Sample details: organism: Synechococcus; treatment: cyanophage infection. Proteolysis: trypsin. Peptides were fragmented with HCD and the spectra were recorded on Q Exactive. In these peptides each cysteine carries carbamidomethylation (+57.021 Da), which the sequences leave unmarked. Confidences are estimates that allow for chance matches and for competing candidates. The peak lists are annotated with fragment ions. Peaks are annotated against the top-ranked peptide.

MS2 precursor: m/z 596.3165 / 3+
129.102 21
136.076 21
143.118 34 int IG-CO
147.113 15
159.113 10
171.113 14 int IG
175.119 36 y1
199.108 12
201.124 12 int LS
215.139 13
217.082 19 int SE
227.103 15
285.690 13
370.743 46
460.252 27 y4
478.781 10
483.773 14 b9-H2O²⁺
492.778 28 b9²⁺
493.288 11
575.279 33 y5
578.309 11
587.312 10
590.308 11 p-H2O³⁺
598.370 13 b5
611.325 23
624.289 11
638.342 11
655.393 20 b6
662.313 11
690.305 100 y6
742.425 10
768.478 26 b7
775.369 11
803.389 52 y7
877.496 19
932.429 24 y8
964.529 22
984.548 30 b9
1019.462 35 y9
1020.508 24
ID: RKEAIGLSEIDDAVDR
Probability: 99%
Precursor mass error: +3.1 ppm
Explained intensity: 60%
Measured neutral mass: 1785.928 Da